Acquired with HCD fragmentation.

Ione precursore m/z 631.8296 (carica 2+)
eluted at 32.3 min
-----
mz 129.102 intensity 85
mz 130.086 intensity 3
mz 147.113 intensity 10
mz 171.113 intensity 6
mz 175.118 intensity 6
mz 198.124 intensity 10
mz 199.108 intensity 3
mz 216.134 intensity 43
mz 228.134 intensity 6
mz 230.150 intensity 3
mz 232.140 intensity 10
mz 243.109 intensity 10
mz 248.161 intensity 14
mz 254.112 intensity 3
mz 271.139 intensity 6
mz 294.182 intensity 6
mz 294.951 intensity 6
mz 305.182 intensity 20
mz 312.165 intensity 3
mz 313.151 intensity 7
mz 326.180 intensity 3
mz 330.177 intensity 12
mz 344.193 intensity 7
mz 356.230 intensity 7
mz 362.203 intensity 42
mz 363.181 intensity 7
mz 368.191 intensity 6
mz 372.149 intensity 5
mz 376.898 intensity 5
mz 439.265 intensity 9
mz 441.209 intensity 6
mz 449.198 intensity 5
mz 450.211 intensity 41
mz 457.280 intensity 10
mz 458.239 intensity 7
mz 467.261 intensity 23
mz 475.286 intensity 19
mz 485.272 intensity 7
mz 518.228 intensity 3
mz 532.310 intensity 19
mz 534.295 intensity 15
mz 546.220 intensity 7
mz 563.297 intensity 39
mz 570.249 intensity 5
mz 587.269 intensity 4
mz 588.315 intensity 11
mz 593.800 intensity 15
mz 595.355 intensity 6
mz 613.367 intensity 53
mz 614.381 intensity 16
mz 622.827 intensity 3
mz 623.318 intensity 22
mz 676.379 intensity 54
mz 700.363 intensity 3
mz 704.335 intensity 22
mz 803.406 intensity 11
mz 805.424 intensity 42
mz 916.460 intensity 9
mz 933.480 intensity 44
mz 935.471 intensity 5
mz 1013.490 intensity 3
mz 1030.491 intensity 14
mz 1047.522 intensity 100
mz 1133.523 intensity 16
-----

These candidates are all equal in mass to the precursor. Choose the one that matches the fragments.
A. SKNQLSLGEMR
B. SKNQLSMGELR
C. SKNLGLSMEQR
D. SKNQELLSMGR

Answer: D
Matched fragment ions of the b and y series: 8 for A, 8 for B, 7 for C and 14 for D.

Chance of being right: 99%
Fragment matches: y1 (175.118); b2-H2O (198.124); b2-NH3 (199.108); b2 (216.134); y2 (232.140); int. NQ (243.109); b3-H2O (312.165); b3-NH3 (313.151); b3 (330.177); y3 (363.181); int. NQE (372.149); b4-NH3 (441.209); y4 (450.211); b4 (458.239); y5 (563.297); b5-NH3 (570.249); y10 2+ (588.315); p-H2O 2+ (622.827); p-NH3 2+ (623.318); y6 (676.379); b6 (700.363); y7 (805.424); y8-NH3 (916.460); y8 (933.480); y9-NH3 (1030.491); y9 (1047.522)